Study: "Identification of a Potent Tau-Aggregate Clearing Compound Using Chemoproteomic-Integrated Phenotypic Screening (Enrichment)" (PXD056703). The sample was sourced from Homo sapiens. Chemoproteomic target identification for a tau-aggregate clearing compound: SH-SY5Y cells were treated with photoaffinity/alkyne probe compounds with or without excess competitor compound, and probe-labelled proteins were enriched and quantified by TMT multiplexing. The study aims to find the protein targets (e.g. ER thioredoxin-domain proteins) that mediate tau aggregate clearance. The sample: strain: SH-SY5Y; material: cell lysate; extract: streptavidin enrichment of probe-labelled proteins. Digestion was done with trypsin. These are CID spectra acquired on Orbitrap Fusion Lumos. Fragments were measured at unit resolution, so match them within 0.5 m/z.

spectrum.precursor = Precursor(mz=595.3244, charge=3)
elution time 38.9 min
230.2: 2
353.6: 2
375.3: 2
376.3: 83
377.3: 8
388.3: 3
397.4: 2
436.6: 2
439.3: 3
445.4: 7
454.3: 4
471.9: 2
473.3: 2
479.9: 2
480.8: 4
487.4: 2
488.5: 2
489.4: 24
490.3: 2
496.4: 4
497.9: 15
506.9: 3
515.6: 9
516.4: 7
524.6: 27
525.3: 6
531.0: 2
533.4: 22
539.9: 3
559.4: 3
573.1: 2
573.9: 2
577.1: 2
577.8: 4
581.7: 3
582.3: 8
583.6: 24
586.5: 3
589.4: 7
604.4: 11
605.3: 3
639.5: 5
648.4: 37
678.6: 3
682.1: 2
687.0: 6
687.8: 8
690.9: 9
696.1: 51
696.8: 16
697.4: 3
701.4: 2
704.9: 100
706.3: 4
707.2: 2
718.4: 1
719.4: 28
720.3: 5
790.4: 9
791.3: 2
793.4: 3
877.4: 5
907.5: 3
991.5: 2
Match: K[TMT6plex]SNFSNSADDIK[TMT6plex] (confidence 0.90) or [TMT6plex]-KSNFSNSADDIK[TMT6plex] (confidence 0.10)
Too few site-determining ions to place the modification firmly.
Molecular formula: C71[13C]8H128N18[15N]2O26
Theoretical neutral mass: 1782.9518 Da
Precursor error: -0.2 ppm
Share of listed intensity explained: 73%
Cleavages seen: 9 of 11
Species: Homo sapiens
Order not fixed by the main ion series: K1-N3
Fragment annotation (first sequence): 376.3 (y1) | 377.3 (y1 M+1) | 439.3 (y6²⁺) | 454.3 (b6²⁺) | 489.4 (y2) | 490.3 (y2 M+1) | 496.4 (y7²⁺) | 497.9 (b7²⁺) | 524.6 (b8-H2O²⁺ or b8-NH3²⁺) | 533.4 (b8²⁺) | 539.9 (y8²⁺) | 559.4 (b3) | 604.4 (y3) | 605.3 (y3 M+1) | 648.4 (b10²⁺) | 696.1 (b11-H2O²⁺) | 704.9 (b11²⁺) | 706.3 (b4) | 707.2 (b4 M+1) | 719.4 (y4) | 720.3 (y4 M+1) | 790.4 (y5) | 791.3 (y5 M+1) | 793.4 (b5) | 877.4 (y6) | 907.5 (b6) | 991.5 (y7)